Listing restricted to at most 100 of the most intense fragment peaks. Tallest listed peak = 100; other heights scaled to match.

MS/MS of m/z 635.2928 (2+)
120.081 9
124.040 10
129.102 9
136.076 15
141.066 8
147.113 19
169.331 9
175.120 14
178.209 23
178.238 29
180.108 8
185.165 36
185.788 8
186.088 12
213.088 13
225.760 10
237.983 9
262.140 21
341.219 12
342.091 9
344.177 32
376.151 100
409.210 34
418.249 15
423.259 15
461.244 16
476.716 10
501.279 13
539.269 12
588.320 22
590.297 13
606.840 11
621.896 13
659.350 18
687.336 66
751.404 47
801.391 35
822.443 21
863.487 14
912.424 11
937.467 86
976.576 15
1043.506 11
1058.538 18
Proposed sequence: GAGM(ox)DATQLFDK (99%)
Molecular formula: C53H84N14O20S
Mass error: +0.3 ppm
Matched intensity: 28%
Measured neutral mass: 1268.571 Da
Stretches of unproven order: G1-G3, T7-L9
Fragment ions:
imm. F 120.081
y1-H2O 129.102
y1 147.113
b3 186.088
y2 262.140
y3 409.210
y6 751.404
y7 822.443
y8 937.467

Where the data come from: Organisms in this study: Spodoptera frugiperda and Trichoplusia ni. Experimental condition: strain: High Five; material: cells; extract: tryptic peptides, high pH reversed-phase prefractionated; method: MaxQuant Andromeda peak list, HCD FTMS. Digestion of the proteins employed trypsin. Note that fragments of known charge are reported as if singly charged.